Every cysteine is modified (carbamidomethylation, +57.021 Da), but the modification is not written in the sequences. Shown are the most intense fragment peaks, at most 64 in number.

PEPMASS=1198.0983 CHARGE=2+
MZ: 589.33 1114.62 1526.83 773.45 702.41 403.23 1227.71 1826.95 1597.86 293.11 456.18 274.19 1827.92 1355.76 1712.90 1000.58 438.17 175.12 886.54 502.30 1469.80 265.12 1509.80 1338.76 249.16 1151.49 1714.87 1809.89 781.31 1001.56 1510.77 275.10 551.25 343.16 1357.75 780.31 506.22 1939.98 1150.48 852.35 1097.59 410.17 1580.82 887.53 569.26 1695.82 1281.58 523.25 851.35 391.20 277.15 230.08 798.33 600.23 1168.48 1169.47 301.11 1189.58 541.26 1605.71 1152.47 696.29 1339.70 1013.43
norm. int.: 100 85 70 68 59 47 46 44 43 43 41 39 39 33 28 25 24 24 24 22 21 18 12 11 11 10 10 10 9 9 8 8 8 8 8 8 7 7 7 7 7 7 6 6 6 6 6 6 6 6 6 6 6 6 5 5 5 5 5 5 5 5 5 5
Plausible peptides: {"EYYINDAGNQINNLALSVEVR": 0.99}
Chemical formula: C104H163N29O36
Calculated mass: 2394.1816 Da
Error: +0.2 ppm
Explained intensity: 88%
Backbone bonds with an ion: 19 of 20
From protein: Arginine--tRNA ligase (argS, A0ABN3ZG68)
Order not shown by the fragments: E1-Y2
Fragment annotation: {"175.12": "y(1)", "230.08": "internal ND", "249.16": "internal YI-CO", "265.12": "a(2)", "274.19": "y(2)", "275.10": "b(2)-H2O", "277.15": "internal YI", "293.11": "b(2)", "301.11": "internal NDA", "343.16": "internal IND", "391.20": "internal YIN", "403.23": "y(3)", "438.17": "b(3)-H2O", "456.18": "b(3)", "502.30": "y(4)", "506.22": "internal YIND", "541.26": "a(4)", "551.25": "b(4)-H2O", "569.26": "b(4)", "589.33": "y(5)", "702.41": "y(6)", "773.45": "y(7)", "780.31": "b(6)-H2O", "781.31": "b(6)-NH3", "798.33": "b(6)", "851.35": "b(7)-H2O", "852.35": "b(7)-NH3", "886.54": "y(8)", "1000.58": "y(9)", "1097.59": "y(10)-NH3", "1114.62": "y(10)", "1150.48": "b(10)-H2O", "1151.49": "b(10)-H2O 13C", "1168.48": "b(10)", "1189.58": "p-NH3^2", "1227.71": "y(11)", "1281.58": "b(11)", "1355.76": "y(12)", "1469.80": "y(13)", "1509.80": "y(14)-NH3", "1526.83": "y(14)", "1580.82": "y(15)-NH3", "1597.86": "y(15)", "1605.71": "b(14)-NH3", "1712.90": "y(16)", "1809.89": "y(17)-NH3", "1826.95": "y(17)"}

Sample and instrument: Organism(s): Bacillus atrophaeus ATCC 9372. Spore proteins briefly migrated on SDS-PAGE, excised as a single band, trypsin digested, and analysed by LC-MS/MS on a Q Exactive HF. Experimental condition: strain: ATCC 9372; material: spores; extract: SDS-PAGE single band, trypsin digest. Enzyme used for proteolysis: trypsin. Note that the instrument was Q Exactive HF.